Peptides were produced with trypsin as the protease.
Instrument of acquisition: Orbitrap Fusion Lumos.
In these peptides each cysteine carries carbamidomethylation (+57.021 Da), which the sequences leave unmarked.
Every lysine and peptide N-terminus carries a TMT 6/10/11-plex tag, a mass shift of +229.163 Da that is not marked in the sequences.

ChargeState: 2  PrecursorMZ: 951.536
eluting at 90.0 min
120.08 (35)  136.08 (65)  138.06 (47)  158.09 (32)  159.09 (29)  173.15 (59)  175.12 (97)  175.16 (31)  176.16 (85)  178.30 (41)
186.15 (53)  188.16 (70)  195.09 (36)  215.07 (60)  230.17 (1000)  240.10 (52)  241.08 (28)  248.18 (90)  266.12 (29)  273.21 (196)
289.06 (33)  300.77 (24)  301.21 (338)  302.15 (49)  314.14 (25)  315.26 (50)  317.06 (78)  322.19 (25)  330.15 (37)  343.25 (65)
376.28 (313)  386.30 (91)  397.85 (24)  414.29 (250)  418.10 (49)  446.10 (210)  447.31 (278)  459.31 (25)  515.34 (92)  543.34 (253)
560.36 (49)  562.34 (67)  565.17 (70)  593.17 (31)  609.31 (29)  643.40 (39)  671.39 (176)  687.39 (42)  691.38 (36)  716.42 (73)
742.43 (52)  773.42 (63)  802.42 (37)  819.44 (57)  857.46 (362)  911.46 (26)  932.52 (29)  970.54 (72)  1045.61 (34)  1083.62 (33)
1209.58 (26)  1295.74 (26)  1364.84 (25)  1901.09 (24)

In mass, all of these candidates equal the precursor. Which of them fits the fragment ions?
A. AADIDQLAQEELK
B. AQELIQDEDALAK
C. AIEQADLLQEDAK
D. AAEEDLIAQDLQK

Candidate C. Count of matched b and y ions: 2 for A, 4 for B, 15 for C and 2 for D.

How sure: 0.99
Marked peaks:
ion	m/z
intact tag	230.17
a1	273.21
b1	301.21
y1	376.28
a2	386.30
b2	414.29
y2	447.31
a3	515.34
b3	543.34
y3	562.34
a4	643.40
b4	671.39
y4	691.38
b5	742.43
y5-NH3	802.42
y5	819.44
b6	857.46
y6	932.52
b7	970.54
y7	1045.61
b8	1083.62